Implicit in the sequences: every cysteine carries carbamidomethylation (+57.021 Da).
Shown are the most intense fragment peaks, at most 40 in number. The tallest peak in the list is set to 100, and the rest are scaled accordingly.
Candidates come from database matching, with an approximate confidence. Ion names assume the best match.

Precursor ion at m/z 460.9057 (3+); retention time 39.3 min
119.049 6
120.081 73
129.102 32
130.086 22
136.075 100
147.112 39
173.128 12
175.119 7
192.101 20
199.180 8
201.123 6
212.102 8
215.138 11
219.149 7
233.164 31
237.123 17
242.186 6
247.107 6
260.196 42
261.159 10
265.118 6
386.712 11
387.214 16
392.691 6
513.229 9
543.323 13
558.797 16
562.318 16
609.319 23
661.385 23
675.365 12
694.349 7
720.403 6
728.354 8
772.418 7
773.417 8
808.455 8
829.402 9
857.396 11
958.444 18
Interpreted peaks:
y1	147.112
y2	260.196
y9^2+	558.797
y10^2+	609.319
b2	265.118
y1-18	129.102
y1-17	130.086
y2-18	242.186
b2-18	247.107
a2	237.123
imm. Y	136.075
Suggested sequence: YTVDRLEDEIK
Confidence: very likely, 90%
Could also be: none
PTMs: none
Molecular formula: C60H97N15O22
Calculated mass: 1379.6933 Da
Precursor mass error: +1.5 ppm
Bond coverage: 4 of 10
Protein: Major antigen-like (LOC116302485, A0A6P8ILG1)
Location: 2295-2305

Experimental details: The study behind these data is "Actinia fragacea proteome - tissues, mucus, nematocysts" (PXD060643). Organism of origin: Actinia fragacea. Experimental condition: material: nematocysts; extract: SDT buffer protein extract, trypsin digest. Digestion enzyme: trypsin. Source instrument: Q Exactive HF.